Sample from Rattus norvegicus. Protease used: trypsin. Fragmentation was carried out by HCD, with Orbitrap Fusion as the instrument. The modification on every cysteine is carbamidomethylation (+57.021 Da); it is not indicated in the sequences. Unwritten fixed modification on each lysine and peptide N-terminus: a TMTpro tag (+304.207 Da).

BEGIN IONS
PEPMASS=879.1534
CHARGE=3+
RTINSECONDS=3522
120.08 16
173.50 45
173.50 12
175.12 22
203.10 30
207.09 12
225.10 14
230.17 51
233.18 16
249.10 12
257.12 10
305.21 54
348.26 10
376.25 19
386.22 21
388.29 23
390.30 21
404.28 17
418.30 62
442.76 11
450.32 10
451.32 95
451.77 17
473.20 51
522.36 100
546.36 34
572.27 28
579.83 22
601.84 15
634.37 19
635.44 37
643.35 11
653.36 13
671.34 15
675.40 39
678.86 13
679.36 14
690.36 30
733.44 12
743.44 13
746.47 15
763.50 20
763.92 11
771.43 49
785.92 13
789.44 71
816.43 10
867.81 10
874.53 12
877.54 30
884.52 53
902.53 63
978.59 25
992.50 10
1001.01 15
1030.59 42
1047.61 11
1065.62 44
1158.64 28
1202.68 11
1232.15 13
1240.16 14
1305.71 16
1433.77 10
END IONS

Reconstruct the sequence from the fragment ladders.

The precursor at m/z 879.1534, charge 3+, has a neutral mass of 2634.438 Da.

Reading the y ions from the C-terminus, with water plus a proton (19.018) as the start:
y1 451.32: +432.30 = K(+304.21)
y2 522.36: +71.04 = A
y3 635.44: +113.08 = L/I
y4 763.50: +128.06 = Q
y5 877.54: +114.04 = N
y6 978.59: +101.05 = T
y7 1065.62: +87.03 = S
y8 1202.68: +137.06 = H
MH+ exceeds the last y ion by 1432.77, corresponding to a gap of unknown composition

b series, N-terminal end first, starting from the mass of a proton (1.007):
b1 418.30: +417.29 = L/I with the terminal +304.21
b2 546.36: +128.06 = Q
b3 675.40: +129.04 = E
b4 789.44: +114.04 = N
b5 902.53: +113.09 = L/I
b6 1030.59: +128.06 = Q
b7 1158.64: +128.05 = Q
b8 1305.71: +147.07 = F
b9 1433.77: +128.06 = Q

LQENLQQFQHSTNQLAK is the matched peptide, and its calculated mass is 2634.437 Da. The ladders do not distinguish L from I.

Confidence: 0.99
Fragment matches:
y1 +K: 451.32
y2 +A: 522.36
y3 +L: 635.44
y4 +Q: 763.50
y5 +N: 877.54
y6 +T: 978.59
y7 +S: 1065.62
y8 +H: 1202.68
y8++: 601.84
b1 +L: 418.30
b2 +Q: 546.36
b3 +E: 675.40
b4 +N: 789.44
b5 +L: 902.53
b6 +Q: 1030.59
b7 +Q: 1158.64
b8 +F: 1305.71
b9 +Q: 1433.77
b10++ +H: 785.92
b14++: 1001.01
y4-NH3: 746.47
y7-H2O: 1047.61
b4-H2O: 771.43
b5-H2O: 884.52
b14-NH3++: 992.50
a1: 390.30
a5: 874.53
int(HS-H2O): 207.09
int(HS): 225.10
int(QQ): 257.12
immonium F: 120.08
tag ion: 305.21